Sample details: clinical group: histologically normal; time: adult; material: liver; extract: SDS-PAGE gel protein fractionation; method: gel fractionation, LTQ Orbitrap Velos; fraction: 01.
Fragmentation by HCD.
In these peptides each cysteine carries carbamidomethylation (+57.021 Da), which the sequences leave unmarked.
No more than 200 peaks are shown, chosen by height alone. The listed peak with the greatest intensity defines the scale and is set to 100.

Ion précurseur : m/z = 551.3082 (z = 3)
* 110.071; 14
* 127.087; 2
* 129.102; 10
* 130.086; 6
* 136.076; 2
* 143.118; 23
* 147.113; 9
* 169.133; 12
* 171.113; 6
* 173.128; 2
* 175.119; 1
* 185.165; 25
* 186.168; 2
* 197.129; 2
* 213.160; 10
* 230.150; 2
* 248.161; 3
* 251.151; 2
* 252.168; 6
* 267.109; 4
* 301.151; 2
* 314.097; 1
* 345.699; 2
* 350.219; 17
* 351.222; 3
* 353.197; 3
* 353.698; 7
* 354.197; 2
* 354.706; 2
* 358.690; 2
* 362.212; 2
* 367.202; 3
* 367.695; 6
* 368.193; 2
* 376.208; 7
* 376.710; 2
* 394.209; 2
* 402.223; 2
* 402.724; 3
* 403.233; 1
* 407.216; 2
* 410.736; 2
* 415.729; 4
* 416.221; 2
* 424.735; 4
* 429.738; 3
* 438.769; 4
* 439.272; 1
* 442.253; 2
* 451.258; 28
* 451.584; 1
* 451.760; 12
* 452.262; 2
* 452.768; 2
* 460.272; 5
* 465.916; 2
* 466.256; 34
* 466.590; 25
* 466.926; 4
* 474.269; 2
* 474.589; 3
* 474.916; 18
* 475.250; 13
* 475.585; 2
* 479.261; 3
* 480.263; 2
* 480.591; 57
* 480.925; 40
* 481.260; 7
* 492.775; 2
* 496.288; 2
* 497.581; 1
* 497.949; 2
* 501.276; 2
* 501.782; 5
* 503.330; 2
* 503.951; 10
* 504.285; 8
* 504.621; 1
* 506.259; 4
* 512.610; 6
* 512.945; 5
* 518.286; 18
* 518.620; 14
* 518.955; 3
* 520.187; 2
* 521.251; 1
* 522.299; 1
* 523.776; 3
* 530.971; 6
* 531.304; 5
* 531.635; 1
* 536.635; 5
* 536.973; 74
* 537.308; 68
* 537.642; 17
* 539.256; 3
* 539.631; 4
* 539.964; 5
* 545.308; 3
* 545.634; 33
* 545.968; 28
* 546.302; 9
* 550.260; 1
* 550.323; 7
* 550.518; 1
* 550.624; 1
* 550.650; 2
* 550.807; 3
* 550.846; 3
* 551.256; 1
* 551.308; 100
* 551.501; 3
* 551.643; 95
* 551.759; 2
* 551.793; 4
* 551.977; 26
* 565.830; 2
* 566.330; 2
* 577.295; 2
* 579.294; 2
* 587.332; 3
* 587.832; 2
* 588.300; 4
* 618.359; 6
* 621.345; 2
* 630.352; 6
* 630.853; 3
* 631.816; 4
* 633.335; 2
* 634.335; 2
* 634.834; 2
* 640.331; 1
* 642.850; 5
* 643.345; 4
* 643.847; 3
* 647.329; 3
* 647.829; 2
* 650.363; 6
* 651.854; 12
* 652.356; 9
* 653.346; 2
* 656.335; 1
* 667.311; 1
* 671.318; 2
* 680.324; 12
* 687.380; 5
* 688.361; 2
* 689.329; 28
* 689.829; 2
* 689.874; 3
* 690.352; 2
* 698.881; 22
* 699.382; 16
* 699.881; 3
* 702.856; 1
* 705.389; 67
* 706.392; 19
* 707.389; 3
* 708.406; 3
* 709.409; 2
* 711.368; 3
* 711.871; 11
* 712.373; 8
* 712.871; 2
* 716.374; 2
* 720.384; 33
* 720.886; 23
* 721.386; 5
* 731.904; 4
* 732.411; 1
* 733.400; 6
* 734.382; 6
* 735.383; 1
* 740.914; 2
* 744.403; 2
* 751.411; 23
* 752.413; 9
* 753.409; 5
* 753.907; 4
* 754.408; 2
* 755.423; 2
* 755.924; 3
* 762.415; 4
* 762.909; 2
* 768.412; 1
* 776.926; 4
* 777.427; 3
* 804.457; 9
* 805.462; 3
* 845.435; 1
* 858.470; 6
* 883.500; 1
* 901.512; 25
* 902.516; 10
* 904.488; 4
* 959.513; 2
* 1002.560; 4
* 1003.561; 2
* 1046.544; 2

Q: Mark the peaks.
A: y1 +K 147.11; y2 +T 248.16; y4 +RV 503.33; y4 2+ 252.17; y5 +D 618.36; y6 +S 705.39; y6 2+ 353.20; y7 +V 804.46; y8 +P 901.51; y8 2+ 451.26; y9 +T 1002.56; y9 2+ 501.78; y10 2+ +K[Carbamyl] 587.33; y11 2+ +E 651.85; y12 2+ +H 720.38; y12 3+ 480.59; y13 2+ +L 776.93; y13 3+ 518.29; b2 +VL 213.16; b3 +H 350.22; b4 +E 479.26; b5 +K[Carbamyl] 650.36; b6 +T 751.41; b6 2+ 376.21; b7 2+ +P 424.74; b8 2+ +V 474.27; b11 2+ +SDR 653.35; y1-H2O 129.10; y1-NH3 130.09; y2-H2O 230.15; y6-H2O 687.38; y6-NH3 688.36; y8-H2O 883.50; y8-H2O 2+ 442.25; y9-H2O 2+ 492.78; y11-H2O 2+ 642.85; y12-NH3 2+ 711.87; y13-NH3 2+ 768.41; b5-NH3 633.34; b6-H2O 733.40; b6-NH3 734.38; b6-H2O 2+ 367.20; b6-NH3 2+ 367.70; b7-H2O 2+ 415.73; b7-NH3 2+ 416.22; b13-H2O 2+ 744.40; a2 185.17; p-H2O 3+ 545.31; p-NH3 3+ 545.63; p 3+ 551.31; int PV-CO 169.13; int PV 197.13; int LH 251.15; int HE 267.11; int EK[Carbamyl] 301.15; int HEK[Carbamyl]T 539.26; immonium H 110.07; a2 isotope 186.17; b3 isotope 351.22; b6-NH3 2+ isotope 368.19; b6 2+ isotope 376.71; y8 2+ isotope 451.76; y8 2+ 2nd isotope 452.26; y8 2+ 3rd isotope 452.77; b4 isotope 480.26; y12 3+ isotope 480.93; y12 3+ 2nd isotope 481.26; y13 3+ isotope 518.62; y13 3+ 2nd isotope 518.96; p-NH3 3+ isotope 545.97; p-NH3 3+ 2nd isotope 546.30; p 3+ isotope 551.64; p 3+ 2nd isotope 551.98; y10 2+ isotope 587.83; b5-NH3 isotope 634.34; y11-H2O 2+ isotope 643.35; y11-H2O 2+ 2nd isotope 643.85; y11 2+ isotope 652.36; y6 isotope 706.39; y6 2nd isotope 707.39; y12-NH3 2+ isotope 712.37; y12-NH3 2+ 2nd isotope 712.87; y12 2+ isotope 720.89; y12 2+ 2nd isotope 721.39; b6-NH3 isotope 735.38; b6 isotope 752.41; y13 2+ isotope 777.43; y7 isotope 805.46; y8 isotope 902.52; y9 isotope 1003.56

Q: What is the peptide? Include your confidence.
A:
#1 VLHEK[Carbamyl]TPVSDRVTK: very likely, 95%
#2 [Carbamyl]-VLHEKTPVSDRVTK: long shot, 5%
The peaks do not settle the modification site.